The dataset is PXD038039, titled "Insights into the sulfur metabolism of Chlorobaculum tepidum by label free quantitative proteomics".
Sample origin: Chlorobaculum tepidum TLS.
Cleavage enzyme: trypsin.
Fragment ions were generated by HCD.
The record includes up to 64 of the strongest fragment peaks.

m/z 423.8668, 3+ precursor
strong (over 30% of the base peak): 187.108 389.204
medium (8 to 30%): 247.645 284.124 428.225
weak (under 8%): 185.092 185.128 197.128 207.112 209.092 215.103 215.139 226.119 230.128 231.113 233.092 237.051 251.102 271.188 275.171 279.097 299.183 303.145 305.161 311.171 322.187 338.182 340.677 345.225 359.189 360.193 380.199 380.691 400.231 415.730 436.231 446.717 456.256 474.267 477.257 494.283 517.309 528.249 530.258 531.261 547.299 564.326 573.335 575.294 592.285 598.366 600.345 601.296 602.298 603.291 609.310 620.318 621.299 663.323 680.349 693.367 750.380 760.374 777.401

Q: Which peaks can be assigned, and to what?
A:
187.108  a2
215.103  b2
247.645  y3++
251.102  YD-CO internal
279.097  YD internal
284.124  DPA internal
305.161  y4++
340.677  y5++
380.199  y6-H2O++
380.691  y6-NH3++
389.204  y6++
446.717  y7++
477.257  y3-NH3
494.283  y3
528.249  y8++
592.285  y4-NH3
603.291  PADYR internal
609.310  y4
663.323  y5-NH3
680.349  y5
760.374  y6-NH3
777.401  y6

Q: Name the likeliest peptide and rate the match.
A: DVYDPADYRR
Estimated confidence: almost certain